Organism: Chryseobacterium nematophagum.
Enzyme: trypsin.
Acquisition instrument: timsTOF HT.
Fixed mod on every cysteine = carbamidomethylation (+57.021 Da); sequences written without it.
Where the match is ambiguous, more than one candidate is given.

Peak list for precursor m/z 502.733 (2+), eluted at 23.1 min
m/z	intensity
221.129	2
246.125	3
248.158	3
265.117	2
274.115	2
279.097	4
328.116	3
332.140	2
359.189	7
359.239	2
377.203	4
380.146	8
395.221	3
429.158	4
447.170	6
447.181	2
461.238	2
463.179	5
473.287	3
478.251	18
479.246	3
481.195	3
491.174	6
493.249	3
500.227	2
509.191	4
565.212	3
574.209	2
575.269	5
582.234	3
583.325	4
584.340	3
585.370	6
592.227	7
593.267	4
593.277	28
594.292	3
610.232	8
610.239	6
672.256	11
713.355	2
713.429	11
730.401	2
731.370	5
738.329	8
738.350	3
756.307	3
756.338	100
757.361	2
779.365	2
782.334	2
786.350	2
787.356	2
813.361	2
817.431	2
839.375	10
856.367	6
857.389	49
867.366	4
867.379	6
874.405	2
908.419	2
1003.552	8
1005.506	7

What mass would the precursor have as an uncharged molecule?
It comes to 1003.451 Da, via (m/z − 1.00728) × 2.

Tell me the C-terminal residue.
Lysine (K)

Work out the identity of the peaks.
248.158  y(2) +TK
377.203  y(3) +E
478.251  y(4) +T
593.277  y(5) +D
756.338  y(6) +Y
857.389  y(7) +T
359.189  y(3)-H2O
575.269  y(5)-H2O
738.329  y(6)-H2O
839.375  y(7)-H2O
221.129  a(2)
265.117  int(TY)
279.097  int(YD)
380.146  int(TYD)
447.170  int(DTET)
481.195  int(TYDT)
509.191  int(YDTE)

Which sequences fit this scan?
FTYDTETK
Probability correct: 0.99

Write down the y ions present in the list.
y2, y3, y4, y5, y6 and y7.